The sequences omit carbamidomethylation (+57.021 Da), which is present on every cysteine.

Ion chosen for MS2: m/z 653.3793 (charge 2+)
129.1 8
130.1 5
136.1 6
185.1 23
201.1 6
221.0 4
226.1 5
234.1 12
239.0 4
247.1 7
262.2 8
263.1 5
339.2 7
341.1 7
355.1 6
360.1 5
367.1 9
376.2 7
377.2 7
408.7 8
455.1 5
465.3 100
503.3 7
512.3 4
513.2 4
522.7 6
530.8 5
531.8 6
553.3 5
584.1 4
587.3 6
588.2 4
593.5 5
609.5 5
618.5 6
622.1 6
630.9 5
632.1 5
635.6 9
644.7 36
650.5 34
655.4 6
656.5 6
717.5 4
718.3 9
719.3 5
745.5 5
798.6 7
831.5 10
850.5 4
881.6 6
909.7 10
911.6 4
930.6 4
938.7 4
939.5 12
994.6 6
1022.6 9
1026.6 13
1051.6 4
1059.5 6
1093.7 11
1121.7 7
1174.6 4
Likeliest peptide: NFDLR[Label:13C(6)15N(4)]PGVIVR[Label:13C(6)15N(4)] [secure, 99%]
Molecular formula: C46[13C]12H96N10[15N]8O15 | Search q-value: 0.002 | Precursor neutral mass: 1304.744 Da | Residues the ladder does not order: N1-F2, L4-R5, G7-V8
Identified fragments:
129.1 8 ?
130.1 5 ?
136.1 6 ?
185.1 23 y1
201.1 6 ?
221.0 4 ?
226.1 5 ?
234.1 12 a2
239.0 4 ?
247.1 7 ?
262.2 8 b2
263.1 5 ?
339.2 7 ?
341.1 7 ?
355.1 6 ?
360.1 5 ?
367.1 9 ?
376.2 7 ?
377.2 7 ?
408.7 8 ?
455.1 5 ?
465.3 100 y8++
503.3 7 ?
512.3 4 ?
513.2 4 ?
522.7 6 ?
530.8 5 ?
531.8 6 ?
553.3 5 y5
584.1 4 ?
587.3 6 ?
588.2 4 ?
593.5 5 ?
609.5 5 ?
618.5 6 ?
622.1 6 ?
630.9 5 ?
632.1 5 ?
635.6 9 ?
644.7 36 precursor-H2O++
650.5 34 y6
655.4 6 ?
656.5 6 ?
717.5 4 ?
718.3 9 ?
719.3 5 ?
745.5 5 ?
798.6 7 y7-H2O
831.5 10 ?
850.5 4 ?
881.6 6 ?
909.7 10 b8
911.6 4 ?
930.6 4 ?
938.7 4 ?
939.5 12 ?
994.6 6 a9
1022.6 9 b9
1026.6 13 y9-H2O
1051.6 4 ?
1059.5 6 ?
1093.7 11 a10
1121.7 7 b10
1174.6 4 ?

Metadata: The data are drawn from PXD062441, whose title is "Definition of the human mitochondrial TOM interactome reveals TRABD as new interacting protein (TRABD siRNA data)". The sample was sourced from Homo sapiens. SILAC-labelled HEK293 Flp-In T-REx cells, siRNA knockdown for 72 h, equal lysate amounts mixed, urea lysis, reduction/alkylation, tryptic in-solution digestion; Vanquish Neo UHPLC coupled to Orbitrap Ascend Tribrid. Recorded for this sample: strain: HEK293 Flp-In T-REx; material: whole cell lysate; medium: SILAC DMEM high glucose with 10% dialyzed FBS; time: 72 h after siRNA transfection; silac mix: TRABD siRNA versus non-targeting siRNA. Digestion protease: trypsin. Run on Orbitrap Ascend, fragmented with HCD. Low-resolution MS/MS; allow 0.5 m/z on fragment masses.